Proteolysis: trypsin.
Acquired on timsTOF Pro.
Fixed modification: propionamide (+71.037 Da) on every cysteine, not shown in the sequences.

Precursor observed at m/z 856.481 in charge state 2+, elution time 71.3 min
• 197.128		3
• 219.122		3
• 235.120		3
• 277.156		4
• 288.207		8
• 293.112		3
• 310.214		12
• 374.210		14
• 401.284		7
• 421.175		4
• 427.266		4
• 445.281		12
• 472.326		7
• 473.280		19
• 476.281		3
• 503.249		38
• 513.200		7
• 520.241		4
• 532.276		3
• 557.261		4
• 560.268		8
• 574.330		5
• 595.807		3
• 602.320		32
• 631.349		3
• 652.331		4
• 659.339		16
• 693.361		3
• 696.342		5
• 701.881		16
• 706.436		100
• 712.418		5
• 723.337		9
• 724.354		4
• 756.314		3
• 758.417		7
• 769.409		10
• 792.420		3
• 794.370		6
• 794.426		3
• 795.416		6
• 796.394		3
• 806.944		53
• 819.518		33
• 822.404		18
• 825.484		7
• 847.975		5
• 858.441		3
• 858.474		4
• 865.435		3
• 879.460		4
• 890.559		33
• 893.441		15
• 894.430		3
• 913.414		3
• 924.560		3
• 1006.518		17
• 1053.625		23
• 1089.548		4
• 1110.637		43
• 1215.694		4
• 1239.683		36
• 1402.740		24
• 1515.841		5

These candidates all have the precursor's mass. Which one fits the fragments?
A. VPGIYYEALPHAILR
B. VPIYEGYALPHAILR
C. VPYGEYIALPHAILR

It's B: VPIYEGYALPHAILR.

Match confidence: 99%
Assignments: 288.207 = y2 +LR | 401.284 = y3 +I | 472.326 = y4 +A | 706.436 = y6 +PH | 819.518 = y7 +L | 890.559 = y8 +A | 1053.625 = y9 +Y | 1110.637 = y10 +G | 1239.683 = y11 +E | 1402.740 = y12 +Y | 701.881 = y12²⁺ | 1515.841 = y13 +I | 758.417 = y13²⁺ | 806.944 = y14²⁺ +P | 197.128 = b2 +VP | 310.214 = b3 +I | 473.280 = b4 +Y | 602.320 = b5 +E | 659.339 = b6 +G | 822.404 = b7 +Y | 893.441 = b8 +A | 1006.518 = b9 +L | 769.409 = b14²⁺ | 693.361 = y12-NH3²⁺ | 445.281 = a4 | 631.349 = a6 | 847.975 = prec-NH3²⁺ | 235.120 = internal PH | 277.156 = internal IY | 293.112 = internal YE | 374.210 = internal PIY | 503.249 = internal PIYE | 513.200 = internal YEGY | 560.268 = internal PIYEG | 723.337 = internal PIYEGY